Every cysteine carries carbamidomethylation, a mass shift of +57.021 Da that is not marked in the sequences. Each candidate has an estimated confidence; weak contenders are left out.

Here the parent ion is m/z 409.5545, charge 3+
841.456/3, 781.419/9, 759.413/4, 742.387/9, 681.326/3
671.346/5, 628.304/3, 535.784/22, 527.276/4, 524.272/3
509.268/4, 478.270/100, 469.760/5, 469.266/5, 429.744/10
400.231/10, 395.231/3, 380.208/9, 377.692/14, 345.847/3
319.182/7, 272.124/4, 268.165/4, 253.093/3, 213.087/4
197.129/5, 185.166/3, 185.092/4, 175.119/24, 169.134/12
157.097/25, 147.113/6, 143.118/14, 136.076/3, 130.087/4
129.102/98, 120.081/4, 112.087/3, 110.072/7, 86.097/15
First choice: GVDPVALERDR (99%)
Molecular formula: C51H87N17O18
Calculated mass: 1225.6415 Da
Mass error: +0.1 ppm
Matched intensity: 79%
Protein match: Acyl-ACP desaturase (FRAAL0670, Q0RSW0)
Residues: 119-129
Protein's organism: Frankia alni
Neutral mass: 1225.642 Da
Fragment assignments: immonium L/I at 86.097; immonium R-NH3 at 112.087; a2 at 129.102; b2 at 157.097; internal-PV-CO at 169.134; y1 at 175.119; internal-DP-CO at 185.092; internal-PV at 197.129; internal-DP at 213.087; internal-PVA at 268.165; b3 at 272.124; y8+++ at 319.182; y6++ at 380.208; y7++ at 429.744; y8-NH3++ at 469.760; y8++ at 478.270; y9-NH3++ at 527.276; y9++ at 535.784; y5-NH3 at 671.346; y6-NH3 at 742.387; y6 at 759.413; y7-NH3 at 841.456

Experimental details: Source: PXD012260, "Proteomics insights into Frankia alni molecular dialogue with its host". Sample origin: Frankia alni ACN14a. Recorded for this sample: strain: ACN14a. Digestion of the proteins employed trypsin. Spectrometer: Q Exactive.